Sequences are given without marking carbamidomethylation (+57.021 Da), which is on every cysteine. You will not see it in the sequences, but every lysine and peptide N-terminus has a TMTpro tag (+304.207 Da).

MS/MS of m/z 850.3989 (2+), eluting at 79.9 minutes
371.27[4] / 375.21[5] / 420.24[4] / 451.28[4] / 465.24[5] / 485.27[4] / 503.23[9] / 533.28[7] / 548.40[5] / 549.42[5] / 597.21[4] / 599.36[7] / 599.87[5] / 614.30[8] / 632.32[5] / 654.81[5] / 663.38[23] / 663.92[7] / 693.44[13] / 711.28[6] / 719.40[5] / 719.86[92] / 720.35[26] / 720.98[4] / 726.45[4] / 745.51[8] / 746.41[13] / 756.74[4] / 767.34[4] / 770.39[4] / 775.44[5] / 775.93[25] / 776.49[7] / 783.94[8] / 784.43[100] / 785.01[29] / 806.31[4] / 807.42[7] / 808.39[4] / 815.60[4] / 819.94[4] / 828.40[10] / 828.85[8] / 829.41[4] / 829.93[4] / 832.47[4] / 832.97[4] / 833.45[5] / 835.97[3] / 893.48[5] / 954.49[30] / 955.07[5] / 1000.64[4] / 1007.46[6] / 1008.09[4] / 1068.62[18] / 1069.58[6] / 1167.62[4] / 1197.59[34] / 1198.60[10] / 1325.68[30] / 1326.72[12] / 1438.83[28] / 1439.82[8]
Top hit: DLCNFNEQLEN (very high)
Molecular formula: C65[13C]7H111N17[15N]2O26S
Calculated monoisotopic mass: 1698.7844 Da
Matched intensity: 37%
Backbone bonds with an ion: 9 of 10
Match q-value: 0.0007
Observed mass: 1698.783 Da
Cleavage: one end was not made by the enzyme
Residues whose order the peaks leave open: E10-N11
Peak labels:
y3	375.21
b1	420.24
y4-H2O	485.27
y4	503.23
b2	533.28
y5-H2O	614.30
y5	632.32
b3	693.44
y6	746.41
b4	807.42
b4 isotope	808.39
y7	893.48
b5	954.49
y8	1007.46
b6	1068.62
b6 isotope	1069.58
y9	1167.62
b7	1197.59
b7 isotope	1198.60
b8	1325.68
b8 isotope	1326.72
b9	1438.83
b9 isotope	1439.82

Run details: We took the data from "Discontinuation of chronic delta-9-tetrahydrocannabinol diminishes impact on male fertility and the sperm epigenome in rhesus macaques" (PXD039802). The sample was prepared from Macaca mulatta. The digest was prepared with trypsin. Spectrometer: Orbitrap Fusion. The fragment scans are low resolution (about ±0.5 m/z).